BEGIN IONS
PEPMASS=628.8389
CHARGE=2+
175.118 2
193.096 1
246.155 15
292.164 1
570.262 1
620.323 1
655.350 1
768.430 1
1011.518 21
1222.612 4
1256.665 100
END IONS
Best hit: [+57.0215]-RAEQLLQDAR (very weak, 25%); or RAE[+57.0215]QLLQDAR (very weak, 5%)
Localization is not certain.
Interpreted peaks (first sequence): 1256.665 precursor; 1011.518 b8; 246.155 y2; 175.118 y1; 768.430 b6; 655.350 b5; 620.323 precursor-NH3 2+

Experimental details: The sample was obtained from Homo sapiens. Sample details: material: kidney glomeruli (laser-microdissected, FFPE biopsy); clinical group: control (time zero kidney transplant). The peptides come from proteins digested with trypsin. The spectra were recorded on Q Exactive.